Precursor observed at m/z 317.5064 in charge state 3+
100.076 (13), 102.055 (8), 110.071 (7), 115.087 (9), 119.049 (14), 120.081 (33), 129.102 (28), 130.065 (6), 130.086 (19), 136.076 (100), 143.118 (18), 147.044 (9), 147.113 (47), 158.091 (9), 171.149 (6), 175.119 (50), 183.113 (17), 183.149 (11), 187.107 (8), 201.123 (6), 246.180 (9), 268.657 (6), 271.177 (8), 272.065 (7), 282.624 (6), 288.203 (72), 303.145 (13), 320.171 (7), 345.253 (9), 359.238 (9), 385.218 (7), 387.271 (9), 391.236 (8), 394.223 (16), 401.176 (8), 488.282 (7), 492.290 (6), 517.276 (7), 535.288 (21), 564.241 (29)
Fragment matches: {"175.119": "y1+", "288.203": "y2+", "387.271": "y3+", "394.223": "y6++", "320.171": "b2+", "564.241": "b4+", "282.624": "b4++", "158.091": "y1-NH3+", "271.177": "y2-NH3+", "385.218": "y6-H2O++", "303.145": "b2-NH3+", "401.176": "internal-RED", "102.055": "imm E", "136.076": "imm Y"}
Putative peptide: YREDVLR
Chance of being right: 99%
Lower-ranked matches: none in contention
Modifications: none | Mass error: -0.8 ppm | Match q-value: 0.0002 | Precursor neutral mass: 949.497 Da | Residues whose order the peaks leave open: E3-D4

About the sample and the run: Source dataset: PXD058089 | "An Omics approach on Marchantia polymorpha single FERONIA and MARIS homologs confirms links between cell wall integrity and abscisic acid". Source species: Marchantia polymorpha. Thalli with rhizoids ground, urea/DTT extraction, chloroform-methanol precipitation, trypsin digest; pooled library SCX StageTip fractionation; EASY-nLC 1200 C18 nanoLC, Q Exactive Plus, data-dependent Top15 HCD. Recorded for this sample: run type: fraction series; material: thallus with rhizoids; pooled conditions: Tak-1, Tak-2, Mpfer-1, Mpmri-1; extract: strong cation exchange fractionation; fraction: SCX fraction 8. The peptides come from proteins digested with trypsin. The fragmentation method was HCD, and the measurements were made on Q Exactive Plus.